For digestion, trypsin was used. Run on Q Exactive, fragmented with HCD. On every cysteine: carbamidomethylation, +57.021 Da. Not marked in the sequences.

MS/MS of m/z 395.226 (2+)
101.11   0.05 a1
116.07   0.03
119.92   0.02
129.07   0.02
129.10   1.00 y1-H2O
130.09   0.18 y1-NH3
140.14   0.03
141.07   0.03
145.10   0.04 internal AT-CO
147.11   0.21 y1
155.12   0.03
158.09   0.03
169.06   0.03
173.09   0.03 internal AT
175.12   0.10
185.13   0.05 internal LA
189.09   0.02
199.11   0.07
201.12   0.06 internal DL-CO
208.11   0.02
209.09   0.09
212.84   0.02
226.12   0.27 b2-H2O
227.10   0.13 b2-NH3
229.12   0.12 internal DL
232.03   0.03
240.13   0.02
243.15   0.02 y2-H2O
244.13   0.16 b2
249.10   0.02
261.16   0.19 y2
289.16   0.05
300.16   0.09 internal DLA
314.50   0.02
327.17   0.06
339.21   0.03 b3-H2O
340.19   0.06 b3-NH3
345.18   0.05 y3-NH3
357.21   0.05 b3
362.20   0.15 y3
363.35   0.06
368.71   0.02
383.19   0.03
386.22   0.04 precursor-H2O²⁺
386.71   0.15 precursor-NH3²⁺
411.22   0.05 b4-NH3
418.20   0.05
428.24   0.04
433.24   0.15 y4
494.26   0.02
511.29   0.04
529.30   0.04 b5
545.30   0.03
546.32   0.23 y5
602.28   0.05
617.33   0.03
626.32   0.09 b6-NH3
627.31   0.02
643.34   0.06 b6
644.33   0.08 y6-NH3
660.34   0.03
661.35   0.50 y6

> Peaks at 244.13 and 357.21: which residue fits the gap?
With a residue mass of 113.08, leucine or isoleucine (L/I) matches the gap of 113.08.

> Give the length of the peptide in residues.
Residue count: 7.

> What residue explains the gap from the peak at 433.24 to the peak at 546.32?
The difference is 113.08, which corresponds to leucine or isoleucine (L/I), residue mass 113.08.

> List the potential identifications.
KDLATNK, confident

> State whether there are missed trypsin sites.
Yes, 1; the enzyme did not cut after K1.